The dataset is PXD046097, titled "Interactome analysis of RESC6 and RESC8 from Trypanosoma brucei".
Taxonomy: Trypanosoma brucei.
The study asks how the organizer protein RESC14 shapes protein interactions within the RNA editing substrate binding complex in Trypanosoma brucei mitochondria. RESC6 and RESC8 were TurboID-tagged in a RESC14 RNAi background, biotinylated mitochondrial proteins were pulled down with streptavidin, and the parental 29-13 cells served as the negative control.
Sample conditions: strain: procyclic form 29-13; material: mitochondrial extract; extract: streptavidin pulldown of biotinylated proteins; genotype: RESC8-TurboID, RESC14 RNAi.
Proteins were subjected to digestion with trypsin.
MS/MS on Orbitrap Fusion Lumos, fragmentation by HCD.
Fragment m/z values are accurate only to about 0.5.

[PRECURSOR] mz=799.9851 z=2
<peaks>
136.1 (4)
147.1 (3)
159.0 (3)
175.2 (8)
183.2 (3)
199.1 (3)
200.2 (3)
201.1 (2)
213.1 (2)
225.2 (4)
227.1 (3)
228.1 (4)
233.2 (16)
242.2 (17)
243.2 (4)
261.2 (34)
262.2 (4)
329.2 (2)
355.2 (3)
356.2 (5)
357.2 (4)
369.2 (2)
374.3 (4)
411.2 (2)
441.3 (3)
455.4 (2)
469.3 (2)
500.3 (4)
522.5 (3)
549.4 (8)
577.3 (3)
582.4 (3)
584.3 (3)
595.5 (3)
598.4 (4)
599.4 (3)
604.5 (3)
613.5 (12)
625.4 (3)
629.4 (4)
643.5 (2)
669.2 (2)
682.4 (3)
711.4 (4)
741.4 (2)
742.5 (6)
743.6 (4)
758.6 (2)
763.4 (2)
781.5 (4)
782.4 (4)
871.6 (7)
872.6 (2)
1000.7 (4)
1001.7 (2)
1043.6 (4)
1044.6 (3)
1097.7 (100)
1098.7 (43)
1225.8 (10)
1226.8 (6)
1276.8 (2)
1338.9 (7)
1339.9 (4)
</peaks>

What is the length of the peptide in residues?
Length: 13 residues.

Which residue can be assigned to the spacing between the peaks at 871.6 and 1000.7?
The difference is 129.1, which corresponds to glutamate (E), residue mass 129.0.

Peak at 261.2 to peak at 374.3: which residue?
Between the peaks lies a gap of 113.1, matching leucine or isoleucine (L/I), for which the residue mass is 113.1.

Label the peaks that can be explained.
  175.2 y1+
  500.3 y4+
  629.4 y5+
  742.5 y6+
  871.6 y7+
  1000.7 y8+
  1097.7 y9+
  549.4 y9++
  1225.8 y10+
  613.5 y10++
  1338.9 y11+
  261.2 b2+
  374.3 b3+
  599.4 b5+
  369.2 y3-H2O+
  356.2 b3-H2O+
  582.4 b5-NH3+
  711.4 b6-NH3+
  233.2 a2+
  872.6 y7+ isotope
  1001.7 y8+ isotope
  1098.7 y9+ isotope
  1226.8 y10+ isotope
  1339.9 y11+ isotope

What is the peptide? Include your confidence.
IFLKPEEIELLVR (confidence 99%)

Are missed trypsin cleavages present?
No.

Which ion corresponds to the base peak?
Peak m/z 1097.7 -> y9+: the last 9 residues (PEEIELLVR), charge 1+.

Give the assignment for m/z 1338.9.
m/z 1338.9 corresponds to y11+, i.e. the last 11 residues (LKPEEIELLVR), charge 1+.